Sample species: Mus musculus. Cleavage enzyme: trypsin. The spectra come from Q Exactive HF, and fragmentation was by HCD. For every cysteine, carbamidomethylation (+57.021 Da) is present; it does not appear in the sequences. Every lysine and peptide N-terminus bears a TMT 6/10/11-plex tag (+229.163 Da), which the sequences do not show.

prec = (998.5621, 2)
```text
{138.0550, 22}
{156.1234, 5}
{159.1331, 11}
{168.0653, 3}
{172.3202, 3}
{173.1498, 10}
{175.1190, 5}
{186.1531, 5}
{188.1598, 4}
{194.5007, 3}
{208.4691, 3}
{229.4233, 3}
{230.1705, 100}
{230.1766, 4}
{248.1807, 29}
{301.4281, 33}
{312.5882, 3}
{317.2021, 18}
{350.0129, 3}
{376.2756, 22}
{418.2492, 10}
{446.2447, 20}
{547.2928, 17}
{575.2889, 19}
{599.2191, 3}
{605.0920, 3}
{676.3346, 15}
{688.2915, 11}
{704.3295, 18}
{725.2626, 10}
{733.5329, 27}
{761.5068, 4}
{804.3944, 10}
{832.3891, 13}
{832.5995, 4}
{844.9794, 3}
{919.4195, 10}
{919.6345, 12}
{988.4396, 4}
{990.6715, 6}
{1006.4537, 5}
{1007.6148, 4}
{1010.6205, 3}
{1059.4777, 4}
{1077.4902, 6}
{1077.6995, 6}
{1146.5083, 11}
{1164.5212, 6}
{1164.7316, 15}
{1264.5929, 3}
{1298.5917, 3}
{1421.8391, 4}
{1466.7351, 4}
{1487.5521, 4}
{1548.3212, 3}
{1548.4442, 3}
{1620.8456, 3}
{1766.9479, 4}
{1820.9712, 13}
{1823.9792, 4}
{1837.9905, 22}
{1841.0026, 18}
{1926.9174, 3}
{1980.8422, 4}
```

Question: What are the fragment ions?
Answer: 376.2756 y1+, 733.5329 y2+, 832.5995 y3+, 919.6345 y4+, 990.6715 y5+, 1077.6995 y6+, 1164.7316 y7+, 1421.8391 y9+, 317.2021 b1+, 446.2447 b2+, 575.2889 b3+, 704.3295 b4+, 832.3891 b5+, 919.4195 b6+, 1006.4537 b7+, 1077.4902 b8+, 1164.5212 b9+, 1620.8456 b11+, 988.4396 b7-H2O+, 1059.4777 b8-H2O+, 1146.5083 b9-H2O+, 418.2492 a2+, 547.2928 a3+, 676.3346 a4+, 804.3944 a5+, 230.1705 intact tag

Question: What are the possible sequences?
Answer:
  SEEEQSSASVKK | near certain